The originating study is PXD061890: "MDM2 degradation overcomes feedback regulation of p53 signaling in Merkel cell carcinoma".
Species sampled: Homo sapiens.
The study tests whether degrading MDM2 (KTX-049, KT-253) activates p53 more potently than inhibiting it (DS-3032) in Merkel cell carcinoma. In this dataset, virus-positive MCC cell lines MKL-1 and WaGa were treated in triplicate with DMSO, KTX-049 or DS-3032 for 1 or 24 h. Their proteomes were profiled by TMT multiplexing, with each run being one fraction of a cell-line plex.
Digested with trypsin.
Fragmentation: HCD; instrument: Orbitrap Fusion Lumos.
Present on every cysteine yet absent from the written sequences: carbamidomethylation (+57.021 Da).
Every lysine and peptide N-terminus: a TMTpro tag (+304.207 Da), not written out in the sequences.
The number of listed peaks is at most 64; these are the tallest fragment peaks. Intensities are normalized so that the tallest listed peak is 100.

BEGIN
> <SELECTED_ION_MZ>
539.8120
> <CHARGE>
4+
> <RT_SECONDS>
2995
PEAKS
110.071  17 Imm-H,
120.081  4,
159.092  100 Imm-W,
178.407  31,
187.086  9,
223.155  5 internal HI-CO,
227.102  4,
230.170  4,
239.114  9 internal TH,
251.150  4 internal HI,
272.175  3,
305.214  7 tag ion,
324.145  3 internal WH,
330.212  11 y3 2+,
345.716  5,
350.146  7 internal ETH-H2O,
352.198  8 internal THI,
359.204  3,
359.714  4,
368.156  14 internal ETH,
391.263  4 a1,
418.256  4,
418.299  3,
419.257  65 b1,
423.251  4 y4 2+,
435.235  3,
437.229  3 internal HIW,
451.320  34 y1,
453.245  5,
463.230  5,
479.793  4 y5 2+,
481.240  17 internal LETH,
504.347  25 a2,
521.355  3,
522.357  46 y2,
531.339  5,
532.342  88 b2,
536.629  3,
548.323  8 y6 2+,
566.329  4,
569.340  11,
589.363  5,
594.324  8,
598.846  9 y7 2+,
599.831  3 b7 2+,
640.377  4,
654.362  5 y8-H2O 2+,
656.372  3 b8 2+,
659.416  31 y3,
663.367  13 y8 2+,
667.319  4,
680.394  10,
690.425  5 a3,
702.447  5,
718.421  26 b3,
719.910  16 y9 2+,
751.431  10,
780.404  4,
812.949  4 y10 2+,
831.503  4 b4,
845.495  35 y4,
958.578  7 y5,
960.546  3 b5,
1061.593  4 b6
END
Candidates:
1. NIWLETHIWHAK, 99%
Mods: only the fixed ones
Monoisotopic mass: 2155.2188 Da
Precursor mass error: +0.1 ppm
Explained intensity: 80%
Backbone bonds with an ion: 11 of 11
Precursor neutral mass: 2155.219 Da
Residues the ladder does not order: none